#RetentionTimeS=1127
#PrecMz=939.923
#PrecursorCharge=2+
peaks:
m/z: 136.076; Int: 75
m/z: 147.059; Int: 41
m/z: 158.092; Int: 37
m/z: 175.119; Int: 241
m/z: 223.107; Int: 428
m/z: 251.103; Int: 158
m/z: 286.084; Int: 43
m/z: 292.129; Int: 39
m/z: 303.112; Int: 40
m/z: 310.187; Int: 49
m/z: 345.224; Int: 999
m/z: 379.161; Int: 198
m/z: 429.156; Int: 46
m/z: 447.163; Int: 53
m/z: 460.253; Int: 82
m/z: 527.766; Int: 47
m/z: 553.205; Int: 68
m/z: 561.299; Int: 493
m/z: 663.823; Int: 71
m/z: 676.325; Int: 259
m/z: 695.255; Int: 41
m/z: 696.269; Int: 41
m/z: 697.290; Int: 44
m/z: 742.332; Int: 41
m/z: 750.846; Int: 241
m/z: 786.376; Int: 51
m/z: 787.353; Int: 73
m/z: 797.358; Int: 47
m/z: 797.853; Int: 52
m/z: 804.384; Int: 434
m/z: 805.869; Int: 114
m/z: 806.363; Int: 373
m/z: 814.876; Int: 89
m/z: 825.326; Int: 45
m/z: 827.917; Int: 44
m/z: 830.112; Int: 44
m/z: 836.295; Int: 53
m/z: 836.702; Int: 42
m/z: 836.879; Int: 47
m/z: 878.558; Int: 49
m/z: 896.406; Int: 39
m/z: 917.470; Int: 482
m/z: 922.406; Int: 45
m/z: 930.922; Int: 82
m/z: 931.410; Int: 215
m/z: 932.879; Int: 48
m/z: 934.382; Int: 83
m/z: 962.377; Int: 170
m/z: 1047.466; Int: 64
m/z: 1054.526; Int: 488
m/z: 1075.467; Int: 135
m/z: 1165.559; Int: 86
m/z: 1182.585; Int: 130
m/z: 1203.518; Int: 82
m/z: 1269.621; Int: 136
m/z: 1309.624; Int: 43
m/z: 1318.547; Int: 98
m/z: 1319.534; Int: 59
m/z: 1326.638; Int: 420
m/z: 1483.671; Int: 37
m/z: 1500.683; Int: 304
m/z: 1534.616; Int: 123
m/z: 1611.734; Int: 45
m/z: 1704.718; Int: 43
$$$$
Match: EWSAPMEMLAGDGSELR
Match confidence: 90%
Mods: none
Explained intensity: 34%
Backbone bonds with an ion: 5 of 16
Neutral mass: 1877.831 Da
Peak identities: {"y1": 175.119, "y5": 561.299, "y6": 676.325, "y8": 804.384, "y9": 917.470, "b8": 962.377, "b9": 1075.467, "b11": 1203.518, "b12": 1318.547, "b16": 1704.718, "y1-NH3": 158.092, "y8-H2O": 786.376, "y8-NH3": 787.353, "a8": 934.382, "a9": 1047.466, "parent-H2O 2+": 930.922, "parent-NH3 2+": 931.410}

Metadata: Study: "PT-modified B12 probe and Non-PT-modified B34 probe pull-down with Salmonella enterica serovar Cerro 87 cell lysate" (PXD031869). In terms of species, the sample is from Salmonella enterica subsp. enterica serovar Cerro. Conditions of this sample: strain: Cerro 87; material: cell lysate pull-down; medium: LB; treatment: PT-modified DNA probe B12 pull-down. Proteins were subjected to digestion with trypsin. Instrument used: Q Exactive.